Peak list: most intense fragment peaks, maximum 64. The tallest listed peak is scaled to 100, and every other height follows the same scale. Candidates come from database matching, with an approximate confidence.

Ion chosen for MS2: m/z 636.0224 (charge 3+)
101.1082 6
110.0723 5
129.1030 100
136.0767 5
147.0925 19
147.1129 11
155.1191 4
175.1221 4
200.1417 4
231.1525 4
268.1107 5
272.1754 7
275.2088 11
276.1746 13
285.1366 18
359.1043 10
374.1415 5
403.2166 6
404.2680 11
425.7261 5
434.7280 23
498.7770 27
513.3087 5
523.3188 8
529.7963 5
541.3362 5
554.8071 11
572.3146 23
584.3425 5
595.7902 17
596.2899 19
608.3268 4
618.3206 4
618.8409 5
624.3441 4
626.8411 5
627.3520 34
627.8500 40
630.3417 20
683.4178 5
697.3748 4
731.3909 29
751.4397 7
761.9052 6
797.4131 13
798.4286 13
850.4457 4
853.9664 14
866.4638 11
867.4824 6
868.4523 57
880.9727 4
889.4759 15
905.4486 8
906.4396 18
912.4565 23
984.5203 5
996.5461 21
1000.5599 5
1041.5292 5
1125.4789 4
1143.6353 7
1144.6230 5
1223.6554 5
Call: KAIAEAVDNKDAEYIKK
Reliability: very strong
Mods: none
Elemental formula: C84H140N22O28
Explained intensity: 34%
Cleavages seen: 12 of 16
Species: Acididesulfobacillus acetoxydans
Order taken from the database: N9-K10, A12-I15
Peak assignments:
- 101.1082: a1
- 129.1030: y1-18
- 136.0767: imm(Y)
- 147.1129: y1
- 200.1417: b2
- 275.2088: y2
- 513.3087: b5
- 554.8071: y9^2
- 584.3425: b6
- 630.3417: precursor-17^3
- 683.4178: b7
- 697.3748: y12^2
- 751.4397: y6
- 761.9052: y13^2
- 797.4131: y14^2
- 798.4286: b8
- 853.9664: y15^2
- 866.4638: y7
- 880.9727: y16-17^2
- 889.4759: y16^2
- 1223.6554: y10
Another precursor seems to contribute: KFKHTNIMPR, 2+, precursor 636.36. Ions: y2 272.1754, b2 276.1746, y3 403.2166, b3 404.2680, y6 731.3909, y7 868.4523, y8 996.5461

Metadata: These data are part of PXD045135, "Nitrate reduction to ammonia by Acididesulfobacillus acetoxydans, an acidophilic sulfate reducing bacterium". The biological source of the sample is Acididesulfobacillus acetoxydans. Conditions of this sample: strain: DSM 29876; material: cells; medium: anoxic basal medium with glycerol and yeast extract; time: mid-exponential phase; treatment: sulfate as electron acceptor (20 mM sulfate). The proteins had been digested by trypsin. How were the spectra acquired? On Orbitrap Exploris 480, using HCD.